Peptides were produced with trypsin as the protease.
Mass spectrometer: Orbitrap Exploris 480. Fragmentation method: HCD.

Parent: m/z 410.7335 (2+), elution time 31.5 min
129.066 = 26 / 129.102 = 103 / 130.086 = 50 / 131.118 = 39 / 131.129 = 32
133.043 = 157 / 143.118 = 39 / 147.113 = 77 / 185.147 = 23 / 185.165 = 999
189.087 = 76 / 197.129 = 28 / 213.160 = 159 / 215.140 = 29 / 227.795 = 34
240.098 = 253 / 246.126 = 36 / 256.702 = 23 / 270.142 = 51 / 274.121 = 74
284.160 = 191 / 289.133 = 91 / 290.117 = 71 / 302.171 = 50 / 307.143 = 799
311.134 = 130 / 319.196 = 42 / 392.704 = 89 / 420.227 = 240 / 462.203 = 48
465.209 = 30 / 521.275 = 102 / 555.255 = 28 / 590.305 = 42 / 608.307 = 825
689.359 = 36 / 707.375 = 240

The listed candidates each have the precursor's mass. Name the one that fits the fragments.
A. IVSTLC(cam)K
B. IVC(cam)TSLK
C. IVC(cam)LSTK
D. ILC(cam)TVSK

A, i.e. IVSTLC(cam)K. Matched b and y ions stand at 7 for A, 4 for B, 4 for C and 2 for D.

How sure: 99%
Fragment ions: 147.11 = y1 +K; 307.14 = y2 +C(cam); 420.23 = y3 +L; 521.28 = y4 +T; 608.31 = y5 +S; 707.38 = y6 +V; 213.16 = b2 +IV; 129.10 = y1-H2O; 130.09 = y1-NH3; 289.13 = y2-H2O; 290.12 = y2-NH3; 689.36 = y6-H2O; 185.17 = a2; 189.09 = int ST; 197.13 = int TL-H2O; 215.14 = int TL; 246.13 = int LC(cam)-CO; 274.12 = int LC(cam); 284.16 = int STL-H2O; 302.17 = int STL; 462.20 = int STLC(cam); 133.04 = C(cam) immonium